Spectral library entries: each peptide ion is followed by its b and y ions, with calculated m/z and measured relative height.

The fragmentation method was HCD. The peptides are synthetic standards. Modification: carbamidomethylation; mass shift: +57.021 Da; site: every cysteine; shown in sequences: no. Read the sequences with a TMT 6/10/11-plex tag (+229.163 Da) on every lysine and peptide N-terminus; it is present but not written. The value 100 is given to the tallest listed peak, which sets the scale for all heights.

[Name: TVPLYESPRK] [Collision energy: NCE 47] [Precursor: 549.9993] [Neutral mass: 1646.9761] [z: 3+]
315.2184/8%[y3++]  331.2179/71%[b1]  358.7345/19%[y4++]  376.2757/40%[y1]  430.2863/100%[b2]  504.7874/3%[y6++]  527.3391/6%[b3]  561.3295/4%[y7++]
609.8558/25%[y8++]  629.4296/4%[y3]  636.8611/1%[b9++]  640.4232/37%[b4]  659.3900/2%[y9++]  716.4617/5%[y4]  803.4865/5%[b5]  845.5042/2%[y5]
932.5291/3%[b6]  1008.5676/5%[y6]  1019.5611/1%[b7]  1121.6516/3%[y7]  1218.7043/9%[y8]

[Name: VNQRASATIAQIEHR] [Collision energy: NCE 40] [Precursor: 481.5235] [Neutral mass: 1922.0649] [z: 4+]
156.5926/4%[y2++]  175.1190/77%[y1]  312.1779/56%[y2]  329.2386/8%[b1]  364.2242/11%[b4++]  399.7428/3%[b5++]  441.2205/27%[y3]  443.2588/22%[b6++]
478.7774/32%[b7++]  529.3012/100%[b8++]  554.3045/35%[y4]  571.3401/7%[b3]  585.8433/35%[b9++]  621.3618/23%[b10++]  682.3631/18%[y5]  685.3911/10%[b11++]
753.4002/18%[y6]  806.4544/3%[b13++]  956.5475/4%[b7]  1057.5952/15%[b8]

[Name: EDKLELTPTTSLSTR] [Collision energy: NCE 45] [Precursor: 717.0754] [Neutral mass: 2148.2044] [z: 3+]
175.1190/98%[y1]  276.1666/13%[y2]  359.2128/31%[b1]  363.1987/14%[y3]  416.2525/25%[b3++]  472.7945/25%[b4++]  474.2397/85%[b2]  476.2827/9%[y4]
482.2589/9%[y9++]  537.3158/100%[b5++]  563.3148/15%[y5]  593.8578/35%[b6++]  644.3817/33%[b7++]  664.3624/18%[y6]  765.4101/16%[y7]  831.4976/8%[b3]
862.4629/49%[y8]  944.5817/7%[b4]  963.5106/10%[y9]  1073.6243/18%[b5]  1076.5946/14%[y10]  1205.6372/10%[y11]  1318.7213/10%[y12]

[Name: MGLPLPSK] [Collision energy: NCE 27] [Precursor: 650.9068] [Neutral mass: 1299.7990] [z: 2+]
361.2107/20%[b1]  376.2757/7%[y1]  418.2321/17%[b2]  463.3078/2%[y2]  531.3162/100%[b3]  560.3605/56%[y3]  628.3690/4%[b4]  673.4446/4%[y4]
741.4531/25%[b5]  770.4974/89%[y5]  883.5814/3%[y6]  925.5378/2%[b7]  940.6029/11%[y7]

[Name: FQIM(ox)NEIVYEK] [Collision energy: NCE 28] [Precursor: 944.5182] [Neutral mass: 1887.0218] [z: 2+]
376.2757/100%[y1]  377.2386/62%[b1]  505.2972/96%[b2]  618.3813/59%[b3]  668.3817/79%[y3]  765.4167/19%[b4]  767.4501/47%[y4]  879.4596/12%[b5]
880.5341/33%[y5]  1008.5022/19%[b6]  1009.5767/15%[y6]  1121.5863/21%[b7]  1123.6196/15%[y7]  1220.6547/22%[b8]  1270.6550/14%[y8]  1383.7391/15%[y9]
1511.7977/7%[y10]